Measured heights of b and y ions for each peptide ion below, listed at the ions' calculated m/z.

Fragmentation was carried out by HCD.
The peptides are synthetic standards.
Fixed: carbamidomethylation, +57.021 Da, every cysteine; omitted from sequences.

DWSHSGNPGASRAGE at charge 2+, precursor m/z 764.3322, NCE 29
148.060   2% "y1"
205.082   1% "y2"
276.119   1% "y3"
302.114   12% "b2"
372.685   1% "y8++"
389.146   2% "b3"
432.220   4% "y4"
519.252   13% "y5"
526.204   21% "b4"
570.263   70% "y12++"
590.289   7% "y6"
613.237   19% "b5"
613.779   59% "y13++"
626.776   7% "b12++"
647.311   9% "y7"
662.295   5% "b13++"
670.258   7% "b6"
690.806   7% "b14++"
706.819   29% "y14++"
744.363   100% "y8"
784.301   36% "b7"
858.406   15% "y9"
881.354   2% "b8"
915.428   47% "y10"
938.375   2% "b9"
1002.460   70% "y11"
1009.412   3% "b10"
1139.519   12% "y12"
1226.551   8% "y13"

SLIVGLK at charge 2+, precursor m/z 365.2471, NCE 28
147.113   11% "y1"
201.123   31% "b2"
260.197   5% "y2"
265.189   2% "y5++"
314.207   5% "b3"
317.218   31% "y3"
321.731   2% "y6++"
416.287   38% "y4"
529.371   100% "y5"
642.455   5% "y6"

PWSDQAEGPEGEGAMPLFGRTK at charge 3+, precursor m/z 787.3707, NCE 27
147.113   2% "y1"
284.139   19% "b2"
371.171   4% "b3"
409.748   33% "y7++"
461.283   10% "y4"
475.268   12% "y8++"
486.198   10% "b4"
510.787   1% "y9++"
539.297   6% "y10++"
608.352   15% "y5"
614.257   7% "b5"
632.329   3% "y12++"
685.294   9% "b6"
721.436   9% "y6"
745.377   7% "y14++"
773.888   15% "y15++"
814.337   22% "b7"
818.488   100% "y7"
838.409   9% "y16++"
871.358   9% "b8"
873.928   9% "y17++"
937.957   6% "y18++"
949.529   16% "y8"
995.470   8% "y19++"
1020.566   4% "y9"
1038.986   41% "y20++"
1077.587   15% "y10"
1097.453   8% "b10"
1132.026   10% "y21++"
1154.475   3% "b11"
1206.630   3% "y11"
1263.651   6% "y12"
1283.517   2% "b12"
1340.539   3% "b13"
1392.694   1% "y13"
1411.576   8% "b14"
1489.747   2% "y14"
1542.617   4% "b15"
1546.768   2% "y15"

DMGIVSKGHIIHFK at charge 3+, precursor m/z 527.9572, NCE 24
147.113   4% "y1"
247.075   11% "b2"
294.181   2% "y2"
304.096   14% "b3"
417.180   6% "b4"
431.240   1% "y3"
463.232   1% "b9++"
490.295   5% "y8++"
519.774   2% "b10++"
533.811   12% "y9++"
544.324   4% "y4"
583.346   49% "y10++"
639.888   8% "y11++"
644.845   2% "b12++"
657.408   2% "y5"
668.398   100% "y12++"
718.379   2% "b13++"
851.489   3% "y7"

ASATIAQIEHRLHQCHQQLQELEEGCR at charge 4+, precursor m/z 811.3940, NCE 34
159.076   83% "b2"
175.119   88% "y1"
230.114   19% "b3"
331.161   55% "b4"
335.150   14% "y2"
392.171   100% "y3"
444.245   8% "b5"
521.214   97% "y4"
643.341   8% "b7"
650.256   69% "y5"
661.331   12% "b17+++"
763.340   96% "y6"
763.854   13% "y12++"
786.703   9% "y18+++"
892.383   94% "y7"
933.777   11% "y22+++"
971.472   13% "y23+++"
1020.441   86% "y8"
1133.526   63% "y9"
1179.551   17% "y18++"
1261.584   41% "y10"
1389.643   23% "y11"
1400.162   14% "y22++"
1526.702   10% "y12"

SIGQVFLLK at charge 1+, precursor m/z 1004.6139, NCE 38
147.113   29% "y1"
201.123   100% "b2"
258.145   18% "b3"
260.197   47% "y2"
373.281   22% "y3"
386.203   56% "b4"
485.272   24% "b5"
520.349   33% "y4"
619.418   6% "y5"
632.340   8% "b6"
747.476   3% "y6"
804.498   4% "y7"

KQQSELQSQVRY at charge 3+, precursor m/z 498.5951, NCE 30
182.081   10% "y1"
219.129   1% "y3++"
236.629   1% "b4++"
257.161   4% "b2"
301.151   8% "b5++"
326.674   8% "y5++"
338.182   19% "y2"
357.693   7% "b6++"
385.219   12% "b3"
390.704   4% "y6++"
421.722   3% "b7++"
437.251   33% "y3"
447.246   3% "y7++"
465.238   4% "b8++"
472.251   9% "b4"
555.283   1% "y9++"
565.309   25% "y4"
578.801   1% "b10++"
601.294   80% "b5"
652.341   100% "y5"
656.852   4% "b11++"
683.341   1% "y11++"
714.378   30% "b6"
780.400   26% "y6"
842.437   5% "b7"
893.484   3% "y7"
929.469   1% "b8"
1022.527   1% "y8"
1057.527   1% "b9"

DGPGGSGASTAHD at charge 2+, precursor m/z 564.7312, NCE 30
173.056   1% "b2"
270.108   4% "b3"
271.104   13% "y2"
327.130   7% "b4"
342.141   5% "y3"
384.151   7% "b5"
443.188   5% "y4"
471.183   3% "b6"
478.707   100% "y11++"
498.212   3% "b12++"
507.218   11% "y12++"
530.221   9% "y5"
601.258   6% "y6"
658.279   22% "y7"
745.311   20% "y8"
802.333   23% "y9"
859.354   22% "y10"
956.407   3% "y11"

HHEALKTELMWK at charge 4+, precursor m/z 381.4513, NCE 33
138.066   17% "b2++"
147.113   57% "y1"
202.587   11% "b3++"
238.106   18% "b4++"
273.149   3% "b7+++"
275.125   100% "b2"
316.163   21% "b8+++"
333.192   84% "y2"
358.696   4% "b6++"
404.168   21% "b3"
409.219   17% "b7++"
464.233   39% "y3"
468.255   7% "y7++"
473.741   12% "b8++"
475.205   42% "b4"
530.283   4% "b9++"
577.317   16% "y4"
588.289   49% "b5"
706.359   6% "y5"
716.384   12% "b6"
807.407   10% "y6"

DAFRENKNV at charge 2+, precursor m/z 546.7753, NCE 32
187.071   20% "b2"
232.129   18% "y2"
431.214   19% "b7++"
453.743   75% "y7++"
488.236   54% "b8++"
619.283   24% "b5"
733.326   49% "b6"
861.421   100% "b7"
906.479   16% "y7"